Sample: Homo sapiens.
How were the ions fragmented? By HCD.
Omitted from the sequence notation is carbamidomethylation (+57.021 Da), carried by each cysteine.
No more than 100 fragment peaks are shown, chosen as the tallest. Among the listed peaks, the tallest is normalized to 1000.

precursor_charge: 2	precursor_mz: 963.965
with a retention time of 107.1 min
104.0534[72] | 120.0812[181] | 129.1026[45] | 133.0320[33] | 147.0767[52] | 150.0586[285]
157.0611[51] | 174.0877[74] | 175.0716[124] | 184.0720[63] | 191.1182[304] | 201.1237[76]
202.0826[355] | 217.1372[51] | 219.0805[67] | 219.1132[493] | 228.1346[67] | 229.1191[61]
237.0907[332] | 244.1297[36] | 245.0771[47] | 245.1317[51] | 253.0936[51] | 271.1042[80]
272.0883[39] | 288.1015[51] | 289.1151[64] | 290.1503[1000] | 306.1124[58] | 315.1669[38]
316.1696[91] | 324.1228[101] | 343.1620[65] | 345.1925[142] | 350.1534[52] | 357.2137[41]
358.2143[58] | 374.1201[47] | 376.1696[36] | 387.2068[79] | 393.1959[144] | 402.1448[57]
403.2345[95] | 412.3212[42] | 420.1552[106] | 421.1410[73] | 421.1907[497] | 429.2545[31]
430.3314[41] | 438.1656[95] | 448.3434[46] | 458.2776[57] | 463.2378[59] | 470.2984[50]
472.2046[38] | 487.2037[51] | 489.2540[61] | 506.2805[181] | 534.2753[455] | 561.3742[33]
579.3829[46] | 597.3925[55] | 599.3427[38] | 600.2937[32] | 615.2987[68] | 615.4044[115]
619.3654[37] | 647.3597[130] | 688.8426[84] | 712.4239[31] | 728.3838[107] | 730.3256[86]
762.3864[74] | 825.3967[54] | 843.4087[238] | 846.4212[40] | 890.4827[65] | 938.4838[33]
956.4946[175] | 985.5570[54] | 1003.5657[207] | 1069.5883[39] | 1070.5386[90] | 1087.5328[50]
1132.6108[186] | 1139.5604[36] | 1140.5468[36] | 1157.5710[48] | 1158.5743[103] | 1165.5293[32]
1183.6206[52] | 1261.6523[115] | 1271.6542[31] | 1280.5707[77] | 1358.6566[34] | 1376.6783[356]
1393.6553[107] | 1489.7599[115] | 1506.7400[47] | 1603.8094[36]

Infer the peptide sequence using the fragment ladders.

The precursor appears at m/z 963.965 with charge 2+; its neutral mass is 1925.915 Da.

y series, reading in from the C-terminus, initial value water plus a proton (19.018):
y1 150.0586: +131.0408 = M
y2 237.0907: +87.0321 = S
y3 324.1228: +87.0321 = S
y4 438.1656: +114.0428 = N
y? 1280.5707: +842.4051 = an open gap
y? 1393.6553: +113.0846 = L/I
y? 1506.7400: +113.0847 = L/I
From the final y ion to the whole peptide (MH+): 420.18 = an open gap

Here is the b series, read from the N-terminus and starting from a proton (1.007):
b2 219.1132: +218.1059 = a mass that would fit A + F
b3 290.1503: +71.0371 = A
b4 421.1907: +131.0404 = M
b5 534.2753: +113.0846 = L/I
b6 647.3597: +113.0844 = L/I
b7 762.3864: +115.0267 = D
b8 890.4827: +128.0963 = K
b9 1003.5657: +113.0830 = L/I
b10 1132.6108: +129.0451 = E
b11 1261.6523: +129.0415 = E
b12 1376.6783: +115.0260 = D
b13 1489.7599: +113.0816 = L/I
b14 1603.8094: +114.0495 = N
Difference between MH+ less water and the last b ion: 305.10 = an open gap

These singly charged ions give only part of the sequence: {218.1059}AMLLDKLEEDLNSSM. Any L could be I.

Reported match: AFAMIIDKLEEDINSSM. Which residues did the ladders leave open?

218.1059: AF, 218.106 by calculation
Peptide mass: 1925.911 Da (calculated).

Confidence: high, 99%
Peak labels: Imm-M (104.0534), Imm-F (120.0812), internal-SS-CO (147.0767), y1 (150.0586), internal-SS-H2O (157.0611), internal-NS-CO (174.0877), internal-SS (175.0716), internal-NS-H2O (184.0720), a2 (191.1182), internal-ID-CO (201.1237), internal-NS (202.0826), internal-MI-CO (217.1372), y2-H2O (219.0805), b2 (219.1132), internal-IN (228.1346), internal-ID (229.1191), y2 (237.0907), internal-DK (244.1297), internal-ED (245.0771), internal-MI (245.1317), internal-NSS-H2O (271.1042), internal-NSS (289.1151), b3 (290.1503), y3-H2O (306.1124), internal-INS (315.1669), internal-AMI (316.1696), y3 (324.1228), internal-DIN (343.1620), internal-FAM (350.1534), internal-IDK (357.2137), internal-MII (358.2143), internal-EED (374.1201), a4 (393.1959), y4-H2O (420.1552), y4-NH3 (421.1410), b4 (421.1907), internal-AMII (429.2545), y4 (438.1656), internal-FAMI (463.2378), internal-IIDK (470.2984), internal-EDIN (472.2046), internal-LEED (487.2037), a5 (506.2805), b5 (534.2753), a6 (619.3654), b6 (647.3597), b12^2+ (688.8426), b7 (762.3864), b8 (890.4827), b9-H2O (985.5570), b9 (1003.5657), b10 (1132.6108), b11 (1261.6523), y11 (1280.5707), b12-H2O (1358.6566), b12 (1376.6783), y12 (1393.6553), b13 (1489.7599), y13 (1506.7400), b14 (1603.8094)